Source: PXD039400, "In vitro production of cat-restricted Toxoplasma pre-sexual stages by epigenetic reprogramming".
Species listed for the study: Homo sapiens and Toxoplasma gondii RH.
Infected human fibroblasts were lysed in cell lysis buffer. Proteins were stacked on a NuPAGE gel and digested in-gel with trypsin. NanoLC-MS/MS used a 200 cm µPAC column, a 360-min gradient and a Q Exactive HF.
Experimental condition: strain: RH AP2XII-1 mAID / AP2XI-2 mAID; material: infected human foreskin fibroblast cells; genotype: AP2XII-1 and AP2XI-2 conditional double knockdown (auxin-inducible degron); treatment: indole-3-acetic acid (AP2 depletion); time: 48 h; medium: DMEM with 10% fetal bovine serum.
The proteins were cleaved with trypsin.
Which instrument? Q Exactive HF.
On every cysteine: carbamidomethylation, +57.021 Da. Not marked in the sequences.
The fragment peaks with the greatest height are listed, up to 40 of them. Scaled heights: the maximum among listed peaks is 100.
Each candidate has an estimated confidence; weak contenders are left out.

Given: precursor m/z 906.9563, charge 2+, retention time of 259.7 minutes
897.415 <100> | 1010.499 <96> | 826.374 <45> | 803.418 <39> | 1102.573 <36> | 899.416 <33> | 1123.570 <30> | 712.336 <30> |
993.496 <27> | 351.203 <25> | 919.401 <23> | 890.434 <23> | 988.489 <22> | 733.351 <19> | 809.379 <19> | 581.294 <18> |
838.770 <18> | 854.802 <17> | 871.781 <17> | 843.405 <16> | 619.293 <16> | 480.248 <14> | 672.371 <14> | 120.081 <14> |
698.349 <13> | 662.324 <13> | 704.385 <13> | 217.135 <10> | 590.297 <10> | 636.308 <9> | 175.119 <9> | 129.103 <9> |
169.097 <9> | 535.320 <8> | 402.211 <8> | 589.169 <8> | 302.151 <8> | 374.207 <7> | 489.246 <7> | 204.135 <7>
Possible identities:
  APFGGPYLLANMTEFGK	0.99
PTMs: none
Formula: C85H125N19O23S
Error: +3.5 ppm
Explained intensity: 52%
Backbone bonds with an ion: 9 of 16
Measured neutral mass: 1811.898 Da
Identified fragments:
| m/z | ion |
|---|---|
| 120.08 | immonium F |
| 129.10 | y1-H2O |
| 169.10 | b2 |
| 204.14 | y2 |
| 302.15 | int. PFG |
| 351.20 | y3 |
| 374.21 | int. PYL |
| 480.25 | y4 |
| 581.29 | y5 |
| 619.29 | int. PFGGPY |
| 672.37 | int. PYLLAN |
| 712.34 | y6 |
| 803.42 | b8 |
| 826.37 | y7 |
| 897.42 | y8 |
| 1010.50 | y9 |